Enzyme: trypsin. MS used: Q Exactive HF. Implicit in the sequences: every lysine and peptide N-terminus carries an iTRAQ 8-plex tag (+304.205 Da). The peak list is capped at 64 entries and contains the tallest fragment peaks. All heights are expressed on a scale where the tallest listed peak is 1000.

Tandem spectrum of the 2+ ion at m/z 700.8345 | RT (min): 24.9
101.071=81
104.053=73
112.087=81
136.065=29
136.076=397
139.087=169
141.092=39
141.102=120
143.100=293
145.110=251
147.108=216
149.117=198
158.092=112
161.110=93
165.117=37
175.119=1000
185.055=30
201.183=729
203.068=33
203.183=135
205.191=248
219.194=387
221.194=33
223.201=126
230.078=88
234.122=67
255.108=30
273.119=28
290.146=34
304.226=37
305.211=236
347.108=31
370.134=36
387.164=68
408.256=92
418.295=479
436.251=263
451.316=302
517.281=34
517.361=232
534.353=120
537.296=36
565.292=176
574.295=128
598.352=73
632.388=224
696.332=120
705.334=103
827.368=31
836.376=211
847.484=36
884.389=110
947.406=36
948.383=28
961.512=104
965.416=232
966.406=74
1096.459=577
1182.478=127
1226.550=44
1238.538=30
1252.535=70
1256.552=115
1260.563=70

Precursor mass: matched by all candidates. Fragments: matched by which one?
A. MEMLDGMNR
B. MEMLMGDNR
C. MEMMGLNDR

C, namely MEMMGLNDR. The b and y ions that match come to 8 for A, 8 for B and 13 for C.

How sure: firm
Marked peaks: 175.12 [y1] | 290.15 [y2] | 517.28 [y4] | 574.30 [y5] | 705.33 [y6] | 836.38 [y7] | 965.42 [y8] | 436.25 [b1] | 565.29 [b2] | 696.33 [b3] | 827.37 [b4] | 884.39 [b5] | 1226.55 [b8] | 158.09 [y1-NH3] | 273.12 [y2-NH3] | 387.16 [y3-NH3] | 947.41 [y8-H2O] | 948.38 [y8-NH3] | 408.26 [a1] | 537.30 [a2] | 104.05 [immonium M] | 112.09 [immonium R-NH3] | 305.21 [intact tag]